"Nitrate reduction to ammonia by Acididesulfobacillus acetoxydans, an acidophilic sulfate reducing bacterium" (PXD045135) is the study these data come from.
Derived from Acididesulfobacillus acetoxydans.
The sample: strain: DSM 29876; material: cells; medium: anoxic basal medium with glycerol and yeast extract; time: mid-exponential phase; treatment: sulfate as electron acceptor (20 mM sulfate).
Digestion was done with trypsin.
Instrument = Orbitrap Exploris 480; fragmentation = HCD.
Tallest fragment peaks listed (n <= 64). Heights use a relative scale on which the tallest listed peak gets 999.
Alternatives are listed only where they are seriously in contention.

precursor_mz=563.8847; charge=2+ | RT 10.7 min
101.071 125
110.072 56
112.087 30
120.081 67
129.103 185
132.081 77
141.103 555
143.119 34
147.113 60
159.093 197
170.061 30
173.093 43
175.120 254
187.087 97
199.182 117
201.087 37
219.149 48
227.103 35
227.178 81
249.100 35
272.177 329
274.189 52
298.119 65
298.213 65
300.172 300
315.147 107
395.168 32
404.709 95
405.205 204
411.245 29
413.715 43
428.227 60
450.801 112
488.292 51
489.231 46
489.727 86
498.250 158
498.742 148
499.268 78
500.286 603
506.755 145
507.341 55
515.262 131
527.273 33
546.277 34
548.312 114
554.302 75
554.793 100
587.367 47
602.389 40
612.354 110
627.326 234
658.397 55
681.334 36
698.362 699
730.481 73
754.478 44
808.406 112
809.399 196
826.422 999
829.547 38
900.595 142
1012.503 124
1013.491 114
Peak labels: 129.103 y1-H2O, 147.113 y1, 199.182 a2, 227.178 b2, 298.213 b3, 450.801 y8^2, 507.341 y9^2, 602.389 y5, 730.481 y6, 829.547 y7, 900.595 y8
Suggested sequence: LLAVKDKIVK, probability 0.90
Precursor mass error: +5.6 ppm; Intensity explained: 11%; Backbone bonds with an ion: 6 of 9; Protein match: Ferredoxin hydrogenase (DEACI_0833, A0A8S0WWC6); Stretches of unproven order: D6-V9
Probably mixed in: IWQAESHVR (2+), giving 175.120 y1, 274.189 y2, 300.172 b2, 411.245 y3, 428.227 b3, 499.268 b4, 627.326 y5, 698.362 y6, 826.422 y7, 1012.503 y8